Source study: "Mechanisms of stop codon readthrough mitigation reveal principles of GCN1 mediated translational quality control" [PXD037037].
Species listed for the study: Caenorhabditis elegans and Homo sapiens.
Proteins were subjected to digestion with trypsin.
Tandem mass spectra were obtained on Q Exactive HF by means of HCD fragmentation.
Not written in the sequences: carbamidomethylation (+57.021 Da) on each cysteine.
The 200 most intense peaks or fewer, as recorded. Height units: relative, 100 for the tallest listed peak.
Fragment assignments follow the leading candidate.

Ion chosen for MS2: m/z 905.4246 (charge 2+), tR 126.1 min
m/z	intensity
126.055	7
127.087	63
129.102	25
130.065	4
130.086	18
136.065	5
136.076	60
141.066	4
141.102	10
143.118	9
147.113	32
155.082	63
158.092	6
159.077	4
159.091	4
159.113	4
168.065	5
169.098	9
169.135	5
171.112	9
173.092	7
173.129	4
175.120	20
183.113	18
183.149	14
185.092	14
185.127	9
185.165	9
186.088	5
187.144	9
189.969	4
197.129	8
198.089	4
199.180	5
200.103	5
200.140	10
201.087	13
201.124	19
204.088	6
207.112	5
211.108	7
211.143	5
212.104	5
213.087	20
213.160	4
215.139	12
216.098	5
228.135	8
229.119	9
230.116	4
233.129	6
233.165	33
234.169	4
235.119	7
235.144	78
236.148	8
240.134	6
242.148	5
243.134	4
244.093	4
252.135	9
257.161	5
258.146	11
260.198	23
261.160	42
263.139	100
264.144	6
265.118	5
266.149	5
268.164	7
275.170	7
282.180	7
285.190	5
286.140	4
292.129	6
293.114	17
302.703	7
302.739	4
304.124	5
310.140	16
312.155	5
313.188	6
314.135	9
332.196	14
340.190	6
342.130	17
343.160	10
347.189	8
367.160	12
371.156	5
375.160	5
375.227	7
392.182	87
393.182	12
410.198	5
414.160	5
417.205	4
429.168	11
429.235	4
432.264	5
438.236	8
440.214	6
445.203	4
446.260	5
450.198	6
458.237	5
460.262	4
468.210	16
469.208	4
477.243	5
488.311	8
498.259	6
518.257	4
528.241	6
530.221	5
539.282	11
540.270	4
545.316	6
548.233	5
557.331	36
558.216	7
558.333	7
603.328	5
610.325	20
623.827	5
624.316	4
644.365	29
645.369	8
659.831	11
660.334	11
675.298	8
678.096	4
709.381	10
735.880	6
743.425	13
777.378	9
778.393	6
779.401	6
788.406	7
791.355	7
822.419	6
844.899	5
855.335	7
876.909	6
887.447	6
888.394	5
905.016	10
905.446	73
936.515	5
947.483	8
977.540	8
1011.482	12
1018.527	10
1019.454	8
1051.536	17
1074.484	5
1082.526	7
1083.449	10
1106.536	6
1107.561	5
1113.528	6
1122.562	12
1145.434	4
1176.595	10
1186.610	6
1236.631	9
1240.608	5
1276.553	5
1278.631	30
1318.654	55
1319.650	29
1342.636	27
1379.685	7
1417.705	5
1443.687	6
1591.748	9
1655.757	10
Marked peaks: y(1) at 147.113, y(2) at 260.198, y(3) at 375.227, y(4) at 488.311, y(5) at 603.328, y(9) at 1011.482, y(10) at 1082.526, y(12) at 1342.636, y(13) at 1443.687, y(15) at 1655.757, y(16)++ at 876.909, b(2) at 155.082, b(3) at 252.135, b(4) at 367.160, b(5) at 468.210, y(1)-H2O at 129.102, y(1)-NH3 at 130.086, y(9)-CH4SO at 947.483, y(10)-CH4SO at 1018.527, y(12)-CH4SO at 1278.631, y(13)-CH4SO at 1379.685, b(5)-H2O at 450.198, a(2) at 127.087, a(5) at 440.214, int AGG at 186.088, int YAG at 292.129, int PPD at 310.140, int PDT at 314.135, imm(Y) at 136.076
Likeliest peptide: GPPDTPYAGGM[Oxidation]FDLDIK
Confidence in the match: 99%
Alternatives: none close
Modifications: oxidation on M11
Formula: C81H120N18O27S
Calculated mass: 1808.8291 Da
Share of listed intensity explained: 25%
Bond coverage: 12 of 16
Protein match: UBC core domain-containing protein (ubc-20, Q9TZ69)
Protein's organism: Caenorhabditis elegans
Precursor neutral mass: 1808.835 Da
Stretches of unproven order: P6-Y7, G9-F12
Likely interfering peptide: FLAAGLNADNLVATYQK, 2+, precursor 904.98. Ions: b(2) at 261.160, y(2) at 275.170, b(3) at 332.196, y(3) at 438.236, y(4) at 539.282, y(5) at 610.325, y(8) at 936.515, y(11) at 1236.631